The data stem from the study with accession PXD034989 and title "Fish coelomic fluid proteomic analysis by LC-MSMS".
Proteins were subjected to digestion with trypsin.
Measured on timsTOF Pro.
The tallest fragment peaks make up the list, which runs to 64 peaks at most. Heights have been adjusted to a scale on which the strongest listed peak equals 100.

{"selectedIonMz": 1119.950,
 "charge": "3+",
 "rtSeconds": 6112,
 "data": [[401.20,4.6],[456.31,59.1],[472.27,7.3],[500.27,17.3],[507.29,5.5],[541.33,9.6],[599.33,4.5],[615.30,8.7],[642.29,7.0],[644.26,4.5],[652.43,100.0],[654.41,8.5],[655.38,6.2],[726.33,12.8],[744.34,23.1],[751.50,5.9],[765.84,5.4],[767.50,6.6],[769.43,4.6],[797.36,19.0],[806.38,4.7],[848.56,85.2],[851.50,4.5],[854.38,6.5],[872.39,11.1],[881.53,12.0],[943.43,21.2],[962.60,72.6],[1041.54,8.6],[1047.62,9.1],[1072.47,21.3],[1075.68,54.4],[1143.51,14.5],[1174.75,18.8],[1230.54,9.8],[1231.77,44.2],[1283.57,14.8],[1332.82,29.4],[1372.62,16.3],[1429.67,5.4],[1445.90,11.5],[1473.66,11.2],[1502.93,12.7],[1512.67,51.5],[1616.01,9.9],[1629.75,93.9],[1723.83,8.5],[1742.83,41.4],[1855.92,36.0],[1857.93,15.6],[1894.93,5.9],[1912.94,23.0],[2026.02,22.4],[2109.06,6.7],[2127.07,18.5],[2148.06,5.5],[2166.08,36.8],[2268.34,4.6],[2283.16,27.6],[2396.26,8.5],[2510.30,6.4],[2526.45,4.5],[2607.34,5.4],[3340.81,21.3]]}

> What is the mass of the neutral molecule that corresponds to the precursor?
Taking the proton mass 1.00728 off the m/z and then multiplying by 3 gives 3356.828 Da.

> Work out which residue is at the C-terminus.
K (lysine).

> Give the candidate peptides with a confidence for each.
1. ATLDVDEAGAEASAATGVLIGLTGVLNPVPVPVLK, probability 0.99

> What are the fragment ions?
652.43 y6; 1629.75 b18; 848.56 y8; 962.60 y9; 456.31 y4; 1075.68 y10; 1512.67 b17-H2O; 1231.77 y12; 1742.83 b19; 2166.08 b24-H2O; 1855.92 b20; 1332.82 y13; 2283.16 b25; 744.34 b7; 1912.94 b21; 2026.02 b22; 1072.47 b11; 943.43 b10; 797.36 b8-H2O; 1174.75 y11; 2127.07 b23; 500.27 b5; 1372.62 b15; 1283.57 b14-H2O; 1143.51 b12; 726.33 b7-H2O; 1502.93 y15; 1445.90 y14; 1473.66 b16; 872.39 b9; 1616.01 y16; 1230.54 b13; 615.30 b6; 2396.26 b26; 472.27 a5; 2109.06 b23-H2O; 854.38 b9-H2O; 2510.30 b27; 751.50 y7; 1894.93 b21-H2O; 2607.34 b28; 401.20 b4; 2526.45 y27-NH3

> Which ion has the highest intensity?
It is y6 at m/z 652.43: the last 6 residues (PVPVLK), charge 1+.

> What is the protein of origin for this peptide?
Thyroxine-binding globulin (LOC116065880, A0A8C9YIC8, Sander lucioperca), residues 360 to 394; number of other genes with the same peptide: 1.

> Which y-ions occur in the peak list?
y4, y6, y7, y8, y9, y10, y11, y12, y13, y14, y15 and y16.

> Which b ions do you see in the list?
b4, b5, b6, b7, b9, b10, b11, b12, b13, b15, b16, b18, b19, b20, b21, b22, b23, b25, b26, b27 and b28.